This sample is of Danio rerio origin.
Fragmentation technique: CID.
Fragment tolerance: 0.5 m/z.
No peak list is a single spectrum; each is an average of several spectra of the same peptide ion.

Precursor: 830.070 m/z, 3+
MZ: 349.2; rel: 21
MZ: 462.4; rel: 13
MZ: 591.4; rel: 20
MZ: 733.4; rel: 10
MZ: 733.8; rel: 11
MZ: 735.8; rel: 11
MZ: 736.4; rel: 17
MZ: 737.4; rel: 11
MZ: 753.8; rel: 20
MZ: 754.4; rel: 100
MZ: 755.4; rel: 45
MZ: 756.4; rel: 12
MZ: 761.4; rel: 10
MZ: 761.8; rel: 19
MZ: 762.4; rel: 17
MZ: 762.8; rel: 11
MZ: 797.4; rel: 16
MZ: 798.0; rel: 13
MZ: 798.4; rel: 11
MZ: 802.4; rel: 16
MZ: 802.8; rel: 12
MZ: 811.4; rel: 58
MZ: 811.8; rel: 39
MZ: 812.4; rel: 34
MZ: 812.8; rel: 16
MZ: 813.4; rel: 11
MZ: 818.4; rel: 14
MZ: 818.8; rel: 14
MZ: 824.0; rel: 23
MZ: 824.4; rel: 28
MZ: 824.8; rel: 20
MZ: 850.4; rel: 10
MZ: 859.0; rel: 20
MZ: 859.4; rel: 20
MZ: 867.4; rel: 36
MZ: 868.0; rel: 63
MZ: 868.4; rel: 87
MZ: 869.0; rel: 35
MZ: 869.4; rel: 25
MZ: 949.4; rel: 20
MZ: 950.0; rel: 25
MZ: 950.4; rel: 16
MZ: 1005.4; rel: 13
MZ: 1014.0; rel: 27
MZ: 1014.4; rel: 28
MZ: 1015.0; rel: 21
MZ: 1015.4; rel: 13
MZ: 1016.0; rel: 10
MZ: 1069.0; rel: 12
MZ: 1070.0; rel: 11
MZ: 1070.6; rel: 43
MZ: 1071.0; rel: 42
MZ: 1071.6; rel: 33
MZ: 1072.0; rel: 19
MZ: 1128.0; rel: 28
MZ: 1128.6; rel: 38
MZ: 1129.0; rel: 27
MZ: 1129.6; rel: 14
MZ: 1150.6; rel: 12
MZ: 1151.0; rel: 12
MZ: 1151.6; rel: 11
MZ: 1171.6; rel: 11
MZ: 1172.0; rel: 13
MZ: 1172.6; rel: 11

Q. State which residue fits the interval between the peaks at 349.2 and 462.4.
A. Spacing 113.2 -> leucine or isoleucine (L/I), residue mass 113.1.

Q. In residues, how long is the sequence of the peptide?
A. 21 residues long.

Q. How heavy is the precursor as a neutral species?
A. The neutral mass is 2487.188 Da, from (m/z − 1.00728) × 3.

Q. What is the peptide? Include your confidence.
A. {"TSYMDVLIHFEEGVLYEIDSK": "high"}

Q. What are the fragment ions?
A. {"754.4": "y6", "868.4": "b15++", "811.4": "b14++", "755.4": "y6 isotope", "1070.6": "b18++", "867.4": "y7", "1014.4": "b17++", "1128.0": "b19++", "824.4": "precursor-H2O+++", "349.2": "y3", "591.4": "y5", "949.4": "b16++ or y8-NH3", "736.4": "y6-H2O", "462.4": "y4", "1069.0": "y18++", "1150.6": "y19++", "1171.6": "b20++", "733.4": "b12++", "850.4": "y7-NH3"}

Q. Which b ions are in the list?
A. b12, b14, b15, b17, b18, b19 and b20.

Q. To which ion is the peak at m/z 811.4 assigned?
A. That's b14++ at m/z 811.4, in other words the first 14 residues (TSYMDVLIHFEEGV), charge 2+.